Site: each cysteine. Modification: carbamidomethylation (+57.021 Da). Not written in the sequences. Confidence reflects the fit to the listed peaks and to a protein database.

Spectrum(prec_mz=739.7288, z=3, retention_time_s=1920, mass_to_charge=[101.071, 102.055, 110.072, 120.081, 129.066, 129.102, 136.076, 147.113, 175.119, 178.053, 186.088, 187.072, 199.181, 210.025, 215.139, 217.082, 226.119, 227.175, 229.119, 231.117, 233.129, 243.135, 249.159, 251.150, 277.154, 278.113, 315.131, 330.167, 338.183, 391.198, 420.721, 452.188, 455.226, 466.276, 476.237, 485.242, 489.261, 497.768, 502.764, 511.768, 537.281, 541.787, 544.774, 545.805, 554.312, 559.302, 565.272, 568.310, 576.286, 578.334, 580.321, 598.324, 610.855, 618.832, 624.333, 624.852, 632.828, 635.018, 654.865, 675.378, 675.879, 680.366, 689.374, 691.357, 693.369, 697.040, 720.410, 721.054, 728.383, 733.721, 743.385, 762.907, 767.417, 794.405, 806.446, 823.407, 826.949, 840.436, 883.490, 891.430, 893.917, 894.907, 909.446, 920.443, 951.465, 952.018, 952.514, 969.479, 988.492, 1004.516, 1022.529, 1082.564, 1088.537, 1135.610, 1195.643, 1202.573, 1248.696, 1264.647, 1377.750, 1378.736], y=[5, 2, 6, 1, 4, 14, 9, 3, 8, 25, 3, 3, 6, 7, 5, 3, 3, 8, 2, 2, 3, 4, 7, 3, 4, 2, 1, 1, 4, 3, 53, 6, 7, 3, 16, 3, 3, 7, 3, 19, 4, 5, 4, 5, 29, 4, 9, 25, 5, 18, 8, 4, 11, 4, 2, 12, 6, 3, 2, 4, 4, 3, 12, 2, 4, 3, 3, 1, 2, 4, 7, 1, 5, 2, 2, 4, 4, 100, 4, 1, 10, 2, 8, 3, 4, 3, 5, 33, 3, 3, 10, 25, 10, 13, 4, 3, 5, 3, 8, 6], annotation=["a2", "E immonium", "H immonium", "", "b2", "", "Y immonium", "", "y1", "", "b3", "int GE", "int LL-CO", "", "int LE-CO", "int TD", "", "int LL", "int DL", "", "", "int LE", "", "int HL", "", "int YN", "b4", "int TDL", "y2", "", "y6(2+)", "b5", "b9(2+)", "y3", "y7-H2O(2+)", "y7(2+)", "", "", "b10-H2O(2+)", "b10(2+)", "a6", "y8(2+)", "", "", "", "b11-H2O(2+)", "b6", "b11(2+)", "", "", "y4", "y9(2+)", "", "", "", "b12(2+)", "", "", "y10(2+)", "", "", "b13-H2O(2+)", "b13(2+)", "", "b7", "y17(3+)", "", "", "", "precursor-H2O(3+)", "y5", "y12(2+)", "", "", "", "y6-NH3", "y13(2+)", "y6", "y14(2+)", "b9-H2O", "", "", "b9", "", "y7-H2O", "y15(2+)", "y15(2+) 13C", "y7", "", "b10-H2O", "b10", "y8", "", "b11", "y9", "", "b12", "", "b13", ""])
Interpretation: GAGEHLKTDLLLEPYNKYR, firm
Modifications: none
Calculated monoisotopic mass: 2216.1590 Da
Intensity explained: 69%
Observed mass: 2216.165 Da
Order not fixed by the main ion series: G1-A2, T8-D9

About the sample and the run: Sample: Homo sapiens. For these spectra the fragmentation method was HCD.